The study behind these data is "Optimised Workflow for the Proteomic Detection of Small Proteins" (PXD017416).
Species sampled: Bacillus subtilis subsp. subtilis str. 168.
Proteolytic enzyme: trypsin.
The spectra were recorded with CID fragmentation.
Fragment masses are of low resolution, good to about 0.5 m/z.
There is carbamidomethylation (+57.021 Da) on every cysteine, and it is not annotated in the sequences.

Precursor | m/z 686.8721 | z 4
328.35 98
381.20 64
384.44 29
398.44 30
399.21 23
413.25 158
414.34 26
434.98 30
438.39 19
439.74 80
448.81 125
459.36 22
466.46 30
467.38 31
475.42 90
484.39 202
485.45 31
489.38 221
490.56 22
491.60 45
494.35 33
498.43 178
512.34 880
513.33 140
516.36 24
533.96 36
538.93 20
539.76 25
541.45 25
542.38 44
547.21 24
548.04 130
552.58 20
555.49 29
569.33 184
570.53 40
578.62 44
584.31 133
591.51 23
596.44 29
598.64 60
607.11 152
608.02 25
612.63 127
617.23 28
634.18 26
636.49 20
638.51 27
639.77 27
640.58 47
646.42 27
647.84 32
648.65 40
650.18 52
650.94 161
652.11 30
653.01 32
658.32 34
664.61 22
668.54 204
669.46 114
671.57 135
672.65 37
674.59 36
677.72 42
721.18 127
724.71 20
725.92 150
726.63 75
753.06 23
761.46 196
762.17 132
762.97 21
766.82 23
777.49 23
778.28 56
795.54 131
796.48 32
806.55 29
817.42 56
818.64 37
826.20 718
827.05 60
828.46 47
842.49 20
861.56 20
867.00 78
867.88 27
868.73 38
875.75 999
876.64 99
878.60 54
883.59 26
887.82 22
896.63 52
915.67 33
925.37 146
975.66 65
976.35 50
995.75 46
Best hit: SARNIPGVTVVEANGINVLDVVNHEK, 99%
Precursor error: -0.9 ppm | Explained intensity: 42% | Cleavages seen: 8 of 25 | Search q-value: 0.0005 | Organism: Bacillus subtilis | Cleavage: one end was not made by the enzyme
Assignments:
y(3)	413.25
y(3) iso1	414.34
b(9)++	448.81
y(13)+++	484.39
b(10)++	498.43
b(5)	542.38
b(11)++	548.04
y(16)+++ or y(10)++	584.31
b(12)++	612.63
y(18)+++	650.94
y(13)++	725.92
y(14)++	761.46
b(8)	795.54
b(8) iso1	796.48
y(15)++	826.20
y(16)++	875.75
y(17)++	925.37